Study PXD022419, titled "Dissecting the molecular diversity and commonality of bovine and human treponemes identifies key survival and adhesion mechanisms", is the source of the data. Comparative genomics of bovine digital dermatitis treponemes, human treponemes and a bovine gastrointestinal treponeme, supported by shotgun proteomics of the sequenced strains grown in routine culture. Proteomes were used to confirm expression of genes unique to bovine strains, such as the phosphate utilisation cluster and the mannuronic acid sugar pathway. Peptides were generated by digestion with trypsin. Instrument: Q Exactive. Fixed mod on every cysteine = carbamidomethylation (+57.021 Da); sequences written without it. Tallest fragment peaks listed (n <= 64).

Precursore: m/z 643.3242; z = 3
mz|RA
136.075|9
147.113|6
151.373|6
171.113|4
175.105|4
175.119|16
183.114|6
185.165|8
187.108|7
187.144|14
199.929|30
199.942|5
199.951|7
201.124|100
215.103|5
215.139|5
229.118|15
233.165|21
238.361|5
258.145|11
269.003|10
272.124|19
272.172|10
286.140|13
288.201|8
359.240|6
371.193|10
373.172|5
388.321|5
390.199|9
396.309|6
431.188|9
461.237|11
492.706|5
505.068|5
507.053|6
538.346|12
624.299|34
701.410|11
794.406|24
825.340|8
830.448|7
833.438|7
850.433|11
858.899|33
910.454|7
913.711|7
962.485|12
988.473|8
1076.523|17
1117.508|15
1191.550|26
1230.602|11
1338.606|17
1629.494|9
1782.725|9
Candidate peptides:
#1 DLGVDVVIEATGIYANEK and a sodium ion in place of a proton (+21.982 Da), position not fixed by the fragments (0.90)
Neutral mass: 1926.951 Da
Annotation: 136.075 imm Y, 147.113 y1, 171.113 internal LG, 187.108 internal VD-28, 201.124 a2, 215.103 internal VD, 229.118 b2, 258.145 a3, 272.124 internal GVD, 286.140 b3, 371.193 internal GVDV, 373.172 y3-17, 390.199 y3, 461.237 y4, 624.299 y5, 794.406 y7, 850.433 y16^2, 962.485 b9, 1117.508 y10, 1230.602 y11